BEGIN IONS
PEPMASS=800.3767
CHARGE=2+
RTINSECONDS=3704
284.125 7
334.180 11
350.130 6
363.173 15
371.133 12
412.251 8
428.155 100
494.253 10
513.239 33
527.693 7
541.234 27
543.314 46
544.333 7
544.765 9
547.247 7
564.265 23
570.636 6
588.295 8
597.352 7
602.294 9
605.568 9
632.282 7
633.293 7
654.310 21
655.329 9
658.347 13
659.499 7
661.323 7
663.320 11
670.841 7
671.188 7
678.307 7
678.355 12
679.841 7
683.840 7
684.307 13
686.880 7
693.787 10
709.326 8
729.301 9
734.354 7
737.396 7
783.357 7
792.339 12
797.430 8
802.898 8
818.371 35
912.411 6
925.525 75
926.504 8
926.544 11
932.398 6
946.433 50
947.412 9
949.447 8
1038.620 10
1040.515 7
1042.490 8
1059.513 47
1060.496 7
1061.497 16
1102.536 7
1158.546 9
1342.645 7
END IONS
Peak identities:
- 371.133: b3
- 412.251: int(GILQ)
- 428.155: b4
- 541.234: b5
- 543.314: y5
- 654.310: b6
- 658.347: y6
- 670.841: y12^2
- 818.371: y7
- 946.433: y8
- 1042.490: y9-NH3
- 1059.513: y9
Peptide matches:
#1 C[Carbamidomethyl]VQ[Ammonia-loss]GILQC[Carbamidomethyl]DPGTIR | 0.75
Neutral mass: 1598.739 Da

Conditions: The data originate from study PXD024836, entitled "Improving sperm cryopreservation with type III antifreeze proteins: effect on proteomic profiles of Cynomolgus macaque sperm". Recorded for this sample: organism: Macaca fascicularis; material: sperm. The peptides come from proteins digested with trypsin. Instrument: timsTOF Pro.